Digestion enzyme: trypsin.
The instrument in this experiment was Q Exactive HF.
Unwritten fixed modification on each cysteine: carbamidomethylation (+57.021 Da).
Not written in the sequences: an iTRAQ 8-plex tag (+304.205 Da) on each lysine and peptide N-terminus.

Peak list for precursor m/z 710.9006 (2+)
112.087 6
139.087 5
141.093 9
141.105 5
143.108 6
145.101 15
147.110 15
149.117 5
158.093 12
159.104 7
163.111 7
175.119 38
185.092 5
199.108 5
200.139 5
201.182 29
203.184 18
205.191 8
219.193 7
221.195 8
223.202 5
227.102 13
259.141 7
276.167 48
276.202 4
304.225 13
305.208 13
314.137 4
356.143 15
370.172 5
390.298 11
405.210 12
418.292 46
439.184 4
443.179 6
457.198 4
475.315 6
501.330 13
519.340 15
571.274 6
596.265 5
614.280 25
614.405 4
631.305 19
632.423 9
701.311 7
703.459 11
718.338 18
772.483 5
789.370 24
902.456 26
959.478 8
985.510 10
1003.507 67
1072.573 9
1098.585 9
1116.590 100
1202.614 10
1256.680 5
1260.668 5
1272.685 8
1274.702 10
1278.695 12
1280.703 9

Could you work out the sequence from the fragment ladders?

The precursor ion at m/z 710.9006 carries charge 2+, so its neutral mass is 1419.787 Da.

y series, C-terminal end first, starting from the mass of water plus a proton (19.018):
y1 175.119: +156.101 = R
y2 276.167: +101.048 = T
y3 405.210: +129.043 = E
y5 631.305: +226.095 = possibly E + P
y6 718.338: +87.033 = S
y7 789.370: +71.032 = A
y8 902.456: +113.086 = L/I
y9 1003.507: +101.051 = T
Last y ion to MH+: 417.29 = L/I with the terminal +304.21

b ions, from the N-terminus, starting at a proton (1.007):
b1 418.292: +417.285 = L/I with the terminal +304.21
b2 519.340: +101.048 = T
b3 632.423: +113.083 = L/I
b4 703.459: +71.036 = A

Result: LTLAS<226.095>ETR, incomplete where a mass is shown. Mass does not tell L from I, so L stands for either.

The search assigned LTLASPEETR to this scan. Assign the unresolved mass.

The gap of 226.095 is PE, calculated 226.095.
The peptide's calculated mass is 1419.788 Da.

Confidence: almost certain, 99%
Fragment assignments: 175.119 is y1, 276.167 is y2, 405.210 is y3, 631.305 is y5, 718.338 is y6, 789.370 is y7, 902.456 is y8, 1003.507 is y9, 418.292 is b1, 519.340 is b2, 632.423 is b3, 703.459 is b4, 158.093 is y1-NH3, 259.141 is y2-NH3, 614.280 is y5-NH3, 701.311 is y6-NH3, 985.510 is y9-H2O, 501.330 is b2-H2O, 772.483 is b5-H2O, 390.298 is a1, 185.092 is int SP, 199.108 is int PE-CO, 227.102 is int PE, 314.137 is int SPE, 356.143 is int PEE, 443.179 is int SPEE, 112.087 is immonium R-NH3